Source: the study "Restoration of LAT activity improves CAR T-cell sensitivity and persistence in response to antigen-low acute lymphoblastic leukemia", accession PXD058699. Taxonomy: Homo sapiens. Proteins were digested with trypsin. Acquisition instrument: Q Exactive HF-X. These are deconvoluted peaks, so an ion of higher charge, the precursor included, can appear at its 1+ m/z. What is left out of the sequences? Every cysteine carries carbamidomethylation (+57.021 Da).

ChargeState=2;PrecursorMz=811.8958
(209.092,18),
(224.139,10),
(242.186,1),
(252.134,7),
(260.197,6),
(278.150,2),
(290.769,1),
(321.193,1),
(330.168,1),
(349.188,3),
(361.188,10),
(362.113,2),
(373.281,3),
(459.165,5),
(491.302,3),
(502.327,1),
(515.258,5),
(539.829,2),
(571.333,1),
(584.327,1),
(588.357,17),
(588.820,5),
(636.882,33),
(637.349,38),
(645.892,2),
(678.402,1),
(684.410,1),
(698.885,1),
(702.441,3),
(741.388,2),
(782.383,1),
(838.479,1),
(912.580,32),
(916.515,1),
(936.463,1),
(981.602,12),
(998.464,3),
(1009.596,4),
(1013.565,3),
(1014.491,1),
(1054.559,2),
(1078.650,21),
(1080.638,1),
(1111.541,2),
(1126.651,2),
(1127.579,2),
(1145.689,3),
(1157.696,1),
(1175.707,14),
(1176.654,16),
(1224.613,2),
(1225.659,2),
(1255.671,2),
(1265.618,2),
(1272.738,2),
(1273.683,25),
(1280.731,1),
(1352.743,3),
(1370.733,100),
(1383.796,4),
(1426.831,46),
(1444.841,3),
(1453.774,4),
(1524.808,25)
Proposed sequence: AT[+79.9663]PPPS[+79.9663]PLLSELLK (confident, 99%)
Modified residues: phosphorylation on T2 and phosphorylation on S6 | Precursor error: +0.1 ppm | Matched intensity: 64% | Backbone bonds with an ion: 8 of 13
Annotated peaks:
- y_2, 260.197
- y_3, 373.281
- y_4, 502.327
- y_6, 702.441
- y_8, 912.580
- y_10++, 588.820
- y_11, 1273.683
- y_11++, 637.349
- y_12, 1370.733
- y_2-H2O, 242.186
- y_9-H3PO4, 981.602
- y_9-H3PO4++, 491.302
- y_10-H3PO4, 1078.650
- y_10-H3PO4++, 539.829
- y_11-H3PO4, 1175.707
- y_11-H2O, 1255.671
- y_11-H3PO4++, 588.357
- y_12-H3PO4++, 636.882
- y_13-H3PO4, 1453.774
- b_3-H3PO4, 252.134
- b_4-H3PO4, 349.188
- b_9-H3PO4, 936.463
- b_12-H3PO4, 1265.618
- internal LSE, 330.168
- internal PPS[+79.9663], 362.113
- internal PPPS[+79.9663], 459.165